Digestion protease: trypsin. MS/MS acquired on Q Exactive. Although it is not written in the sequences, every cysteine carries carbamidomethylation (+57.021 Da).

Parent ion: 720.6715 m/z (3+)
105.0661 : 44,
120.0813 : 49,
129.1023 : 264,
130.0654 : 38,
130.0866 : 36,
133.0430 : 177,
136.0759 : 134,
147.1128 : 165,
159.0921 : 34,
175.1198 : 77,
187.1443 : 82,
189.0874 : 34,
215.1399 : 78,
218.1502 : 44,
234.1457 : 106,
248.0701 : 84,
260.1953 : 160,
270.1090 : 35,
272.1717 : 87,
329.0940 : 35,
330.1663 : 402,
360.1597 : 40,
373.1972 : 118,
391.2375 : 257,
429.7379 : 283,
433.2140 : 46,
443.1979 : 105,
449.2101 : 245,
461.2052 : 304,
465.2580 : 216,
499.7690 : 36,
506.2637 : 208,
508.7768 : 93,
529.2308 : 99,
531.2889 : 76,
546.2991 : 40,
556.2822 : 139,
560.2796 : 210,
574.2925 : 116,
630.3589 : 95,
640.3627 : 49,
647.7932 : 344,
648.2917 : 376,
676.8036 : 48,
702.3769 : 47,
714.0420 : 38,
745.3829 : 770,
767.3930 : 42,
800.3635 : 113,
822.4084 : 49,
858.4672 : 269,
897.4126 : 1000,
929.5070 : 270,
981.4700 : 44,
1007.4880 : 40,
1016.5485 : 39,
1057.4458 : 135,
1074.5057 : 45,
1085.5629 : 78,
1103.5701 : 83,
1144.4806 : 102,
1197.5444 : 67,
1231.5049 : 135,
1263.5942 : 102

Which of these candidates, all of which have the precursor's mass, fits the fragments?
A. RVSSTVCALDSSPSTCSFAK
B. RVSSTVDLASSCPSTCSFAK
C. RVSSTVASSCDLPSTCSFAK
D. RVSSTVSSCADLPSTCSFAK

Answer: B, RVSSTVDLASSCPSTCSFAK.

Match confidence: high
Fragment ions: {"120.08": "imm F", "129.10": "y1-H2O", "130.09": "y1-NH3", "133.04": "imm C(cam)", "147.11": "y1", "189.09": "internal-ST", "218.15": "y2", "248.07": "internal-SC", "373.20": "b7^2", "429.74": "b8^2", "449.21": "y8^2", "465.26": "b9^2", "499.77": "b10-H2O^2", "508.78": "b10^2", "529.23": "y9^2", "531.29": "b5", "630.36": "b6", "745.38": "b7", "800.36": "y7", "858.47": "b8", "897.41": "y8", "929.51": "b9", "1016.55": "b10", "1057.45": "y9", "1085.56": "b11-H2O", "1103.57": "b11", "1144.48": "y10", "1231.50": "y11", "1263.59": "b12"}